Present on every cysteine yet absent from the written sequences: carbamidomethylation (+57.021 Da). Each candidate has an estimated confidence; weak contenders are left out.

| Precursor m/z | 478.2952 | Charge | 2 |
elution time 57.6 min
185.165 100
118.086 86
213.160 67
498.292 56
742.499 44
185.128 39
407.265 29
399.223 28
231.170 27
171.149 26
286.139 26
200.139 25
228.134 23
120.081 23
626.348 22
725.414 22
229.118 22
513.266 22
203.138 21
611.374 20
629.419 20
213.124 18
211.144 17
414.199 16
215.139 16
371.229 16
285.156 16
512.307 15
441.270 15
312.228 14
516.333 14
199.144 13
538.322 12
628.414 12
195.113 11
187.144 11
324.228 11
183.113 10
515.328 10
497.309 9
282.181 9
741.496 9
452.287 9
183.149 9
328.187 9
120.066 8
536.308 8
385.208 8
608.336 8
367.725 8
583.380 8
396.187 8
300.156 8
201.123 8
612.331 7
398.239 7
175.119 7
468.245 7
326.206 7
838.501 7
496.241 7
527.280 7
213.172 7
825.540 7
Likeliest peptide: VIVEGINLV (0.99)
Formula: C44H78N10O13; Calculated mass: 954.5750 Da; Precursor mass error: +0.9 ppm; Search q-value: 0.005; Termini: one end was not made by the enzyme
Peak annotations: 118.086 [y1]; 185.165 [a2]; 213.160 [b2]; 231.170 [y2]; 285.156 [GIN internal]; 286.139 [VEG internal]; 300.156 [EGI internal]; 312.228 [b3]; 328.187 [y3-NH3]; 398.239 [GINL internal]; 399.223 [IVEG internal]; 414.199 [EGIN internal]; 441.270 [b4]; 498.292 [b5]; 583.380 [a6]; 611.374 [b6]; 626.348 [y6-H2O]; 725.414 [b7]; 838.501 [b8]

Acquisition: Sample details: organism: Escherichia phage; strain: phi315; material: CsCl-purified phage particles; shiga toxin gene: absent. Digestion enzyme: trypsin. Instrument = Orbitrap Fusion Lumos; fragmentation = HCD.